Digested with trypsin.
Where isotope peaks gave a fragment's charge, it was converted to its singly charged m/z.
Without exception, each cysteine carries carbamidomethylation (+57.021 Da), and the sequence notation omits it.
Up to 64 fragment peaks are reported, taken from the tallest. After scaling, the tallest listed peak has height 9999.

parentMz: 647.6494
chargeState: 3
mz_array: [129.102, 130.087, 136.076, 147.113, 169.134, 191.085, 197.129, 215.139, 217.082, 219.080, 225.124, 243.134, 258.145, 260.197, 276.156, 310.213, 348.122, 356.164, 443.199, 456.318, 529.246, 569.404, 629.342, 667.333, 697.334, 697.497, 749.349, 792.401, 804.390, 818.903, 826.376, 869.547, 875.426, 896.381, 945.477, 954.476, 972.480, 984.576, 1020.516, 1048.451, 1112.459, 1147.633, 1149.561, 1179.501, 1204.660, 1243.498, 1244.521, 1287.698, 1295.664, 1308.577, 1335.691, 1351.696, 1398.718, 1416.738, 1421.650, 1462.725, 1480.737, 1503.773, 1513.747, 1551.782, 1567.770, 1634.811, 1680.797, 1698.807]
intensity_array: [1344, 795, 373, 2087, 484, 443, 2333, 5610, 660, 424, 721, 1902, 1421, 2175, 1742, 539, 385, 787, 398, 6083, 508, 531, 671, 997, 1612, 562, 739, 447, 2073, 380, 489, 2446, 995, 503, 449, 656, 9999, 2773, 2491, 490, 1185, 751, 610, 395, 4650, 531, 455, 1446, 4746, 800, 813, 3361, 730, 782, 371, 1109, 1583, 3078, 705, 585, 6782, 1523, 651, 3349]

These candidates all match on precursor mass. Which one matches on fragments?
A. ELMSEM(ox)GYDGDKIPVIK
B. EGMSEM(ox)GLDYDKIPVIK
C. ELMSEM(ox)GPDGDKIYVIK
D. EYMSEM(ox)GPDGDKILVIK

Option A: ELMSEM(ox)GYDGDKIPVIK. The number of matched b and y ions is 14 for A, 5 for B, 9 for C and 2 for D.

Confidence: 0.99
Fragment ions: {"y1-H2O": 129.102, "y1-NH3": 130.087, "immonium Y": 136.076, "y1": 147.113, "int PV-CO": 169.134, "int MS-CO": 191.085, "int PV": 197.129, "a2": 215.139, "int SE": 217.082, "int MS": 219.080, "b2-H2O": 225.124, "b2": 243.134, "y2": 260.197, "int IPV": 310.213, "int MSE": 348.122, "b3-H2O": 356.164, "b4-H2O": 443.199, "y4": 456.318, "y5": 569.404, "y6": 697.497, "y8": 869.547, "y9": 984.576, "y10": 1147.633, "y11": 1204.660, "y12-CH4SO": 1287.698, "y12": 1351.696, "y13-CH4SO": 1416.738, "y13-H2O": 1462.725, "y13": 1480.737, "y14-CH4SO": 1503.773, "y14": 1567.770, "y15-CH4SO": 1634.811, "y15-H2O": 1680.797, "y15": 1698.807}